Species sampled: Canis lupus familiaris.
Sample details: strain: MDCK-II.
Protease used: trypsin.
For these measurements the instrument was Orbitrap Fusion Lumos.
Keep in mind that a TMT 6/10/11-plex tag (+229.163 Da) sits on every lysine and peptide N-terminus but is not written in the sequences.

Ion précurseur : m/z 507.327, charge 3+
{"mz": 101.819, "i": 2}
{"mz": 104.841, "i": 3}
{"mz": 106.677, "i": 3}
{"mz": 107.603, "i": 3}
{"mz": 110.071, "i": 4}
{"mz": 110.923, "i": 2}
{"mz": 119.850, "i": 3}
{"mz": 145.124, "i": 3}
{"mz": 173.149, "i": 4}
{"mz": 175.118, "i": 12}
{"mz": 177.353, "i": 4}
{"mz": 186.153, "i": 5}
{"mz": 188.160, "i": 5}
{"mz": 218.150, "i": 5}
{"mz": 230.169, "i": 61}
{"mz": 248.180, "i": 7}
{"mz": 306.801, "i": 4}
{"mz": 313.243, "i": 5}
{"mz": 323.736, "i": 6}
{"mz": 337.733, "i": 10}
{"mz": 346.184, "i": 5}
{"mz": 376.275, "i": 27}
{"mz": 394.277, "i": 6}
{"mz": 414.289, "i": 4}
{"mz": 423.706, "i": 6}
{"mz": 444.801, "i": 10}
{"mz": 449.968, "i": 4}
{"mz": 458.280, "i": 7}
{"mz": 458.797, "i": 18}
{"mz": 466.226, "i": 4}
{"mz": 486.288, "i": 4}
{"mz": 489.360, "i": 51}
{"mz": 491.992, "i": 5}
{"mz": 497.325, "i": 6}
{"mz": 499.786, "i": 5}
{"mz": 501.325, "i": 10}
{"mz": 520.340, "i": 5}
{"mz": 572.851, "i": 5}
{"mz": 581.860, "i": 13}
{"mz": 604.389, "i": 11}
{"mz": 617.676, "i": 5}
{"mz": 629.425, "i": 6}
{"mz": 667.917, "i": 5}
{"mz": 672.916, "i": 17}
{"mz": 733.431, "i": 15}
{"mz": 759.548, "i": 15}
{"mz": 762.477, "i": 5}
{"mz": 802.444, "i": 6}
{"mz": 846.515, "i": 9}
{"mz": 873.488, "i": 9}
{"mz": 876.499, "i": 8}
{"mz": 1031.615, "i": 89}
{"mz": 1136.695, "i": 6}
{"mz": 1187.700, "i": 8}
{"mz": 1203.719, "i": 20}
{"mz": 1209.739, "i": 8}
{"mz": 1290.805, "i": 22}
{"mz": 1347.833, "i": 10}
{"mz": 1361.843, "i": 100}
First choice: SKIEDIK (prob. 98%)
Chemical formula: C60[13C]12H125N12[15N]3O19
Monoisotopic mass: 1518.9590 Da
Intensity explained: 45%
Bond coverage: 5 of 6
Protein: Interferon-induced GTP-binding protein Mx1 (MX1, Q9N0Y3)
Location: 500-506
Organism: Canis lupus
Precursor neutral mass: 1518.959 Da
Order not fixed by the main ion series: S1-K2
Marked peaks:
1031.62: b5
230.17: cleaved tag
489.36: y2
376.28: y1
458.80: b4 2+
759.55: a3
733.43: y4
604.39: y3
337.73: b2 2+
501.33: precursor-H2O 3+
846.52: y5
394.28: b3 2+
572.85: b6 2+